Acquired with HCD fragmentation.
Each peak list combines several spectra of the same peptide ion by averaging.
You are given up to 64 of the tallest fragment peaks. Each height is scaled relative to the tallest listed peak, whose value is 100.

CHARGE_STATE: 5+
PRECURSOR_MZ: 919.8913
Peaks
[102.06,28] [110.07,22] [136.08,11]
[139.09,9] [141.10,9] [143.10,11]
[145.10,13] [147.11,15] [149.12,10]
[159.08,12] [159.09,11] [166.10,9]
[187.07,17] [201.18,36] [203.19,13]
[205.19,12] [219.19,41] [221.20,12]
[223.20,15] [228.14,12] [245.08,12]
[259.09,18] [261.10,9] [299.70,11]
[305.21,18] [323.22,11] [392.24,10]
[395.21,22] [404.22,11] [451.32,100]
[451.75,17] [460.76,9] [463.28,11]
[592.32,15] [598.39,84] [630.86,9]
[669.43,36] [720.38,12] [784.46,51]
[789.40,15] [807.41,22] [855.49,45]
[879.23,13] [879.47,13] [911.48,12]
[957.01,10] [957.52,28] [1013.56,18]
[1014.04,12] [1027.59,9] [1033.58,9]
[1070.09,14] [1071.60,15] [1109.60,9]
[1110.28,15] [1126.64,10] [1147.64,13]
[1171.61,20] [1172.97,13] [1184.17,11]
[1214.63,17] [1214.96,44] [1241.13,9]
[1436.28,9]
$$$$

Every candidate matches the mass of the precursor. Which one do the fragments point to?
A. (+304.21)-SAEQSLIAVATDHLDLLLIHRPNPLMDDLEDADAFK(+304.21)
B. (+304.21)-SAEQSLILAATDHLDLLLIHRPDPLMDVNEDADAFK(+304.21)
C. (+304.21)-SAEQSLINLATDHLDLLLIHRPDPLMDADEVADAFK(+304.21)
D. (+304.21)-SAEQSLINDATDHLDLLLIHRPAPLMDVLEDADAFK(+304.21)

Best fit: C

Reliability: confident
Assigned peaks:
m/z 451.32: y1
m/z 598.39: y2
m/z 299.70: y2^2
m/z 669.43: y3
m/z 784.46: y4
m/z 855.49: y5
m/z 392.24: b1
m/z 463.28: b2
m/z 592.32: b3
m/z 720.38: b4
m/z 807.41: b5
m/z 1033.58: b7
m/z 1147.64: b8
m/z 957.01: b15^2
m/z 1013.56: b16^2
m/z 1070.09: b17^2
m/z 1126.64: b18^2
m/z 957.52: b23^3
m/z 1027.59: b25^3
m/z 1109.60: b27^3
m/z 1171.61: b29^3
m/z 1214.63: b30^3
m/z 789.40: b5-H2O
m/z 159.08: internal-DA-CO
m/z 187.07: internal-DA
m/z 228.14: internal-IN
m/z 245.08: internal-DE
m/z 102.06: imm E
m/z 110.07: imm H
m/z 305.21: cleaved tag
m/z 1014.04: b16^2 M+1
m/z 1214.96: b30^3 M+1